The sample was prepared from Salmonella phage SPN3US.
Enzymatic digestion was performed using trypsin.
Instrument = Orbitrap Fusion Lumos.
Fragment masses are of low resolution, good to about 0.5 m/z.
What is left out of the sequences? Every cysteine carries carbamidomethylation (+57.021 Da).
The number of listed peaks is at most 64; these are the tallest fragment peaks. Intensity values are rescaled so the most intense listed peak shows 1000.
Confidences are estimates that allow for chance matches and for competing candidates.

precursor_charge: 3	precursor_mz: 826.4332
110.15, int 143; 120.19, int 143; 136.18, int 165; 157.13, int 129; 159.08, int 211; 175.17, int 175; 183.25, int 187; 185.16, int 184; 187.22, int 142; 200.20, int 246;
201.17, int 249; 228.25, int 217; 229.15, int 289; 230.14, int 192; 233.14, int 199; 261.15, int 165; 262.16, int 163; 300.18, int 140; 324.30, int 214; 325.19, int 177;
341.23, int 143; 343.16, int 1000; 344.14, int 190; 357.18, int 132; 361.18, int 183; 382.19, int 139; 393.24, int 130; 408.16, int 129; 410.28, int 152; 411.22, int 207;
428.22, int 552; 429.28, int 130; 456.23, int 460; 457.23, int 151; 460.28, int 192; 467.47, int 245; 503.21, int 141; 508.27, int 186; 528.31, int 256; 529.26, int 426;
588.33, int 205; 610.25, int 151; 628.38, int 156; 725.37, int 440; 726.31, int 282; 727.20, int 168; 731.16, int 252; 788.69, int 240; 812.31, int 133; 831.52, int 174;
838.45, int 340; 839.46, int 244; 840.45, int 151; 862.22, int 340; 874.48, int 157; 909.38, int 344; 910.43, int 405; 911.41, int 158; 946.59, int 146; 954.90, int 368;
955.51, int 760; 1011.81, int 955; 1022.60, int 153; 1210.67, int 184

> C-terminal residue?
Lysine [K].

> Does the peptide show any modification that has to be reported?
Negative.

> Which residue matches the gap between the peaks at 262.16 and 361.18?
The observed gap, 99.02, agrees with the residue mass of valine (V), 99.07.

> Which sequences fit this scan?
LDNIIWFDHLSGEVIHQVVDK (99%)

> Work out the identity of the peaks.
343.16 = b3; 1011.81 = y17++; 428.22 = a4; 456.23 = b4; 725.37 = y6; 954.90 = y16++; 862.22 = y15++; 838.45 = y7; 229.15 = b2; 731.16 = y13++; 201.17 = a2; 788.69 = y14++ or y20+++; 159.08 = imm(W); 588.33 = y5; 460.28 = y4; 1210.67 = y11; 361.18 = y3; 262.16 = y2; 874.48 = a7; 457.23 = b4 13C; 120.19 = imm(F); 110.15 = imm(H)

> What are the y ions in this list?
y2, y3, y4, y5, y6, y7, y11, y13, y15, y16 and y17.

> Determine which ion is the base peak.
Assignment for m/z 343.16: b3, i.e. the first 3 residues (LDN), charge 1+.

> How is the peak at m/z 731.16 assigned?
m/z 731.16 is due to y13++, that is, the last 13 residues (HLSGEVIHQVVDK), charge 2+.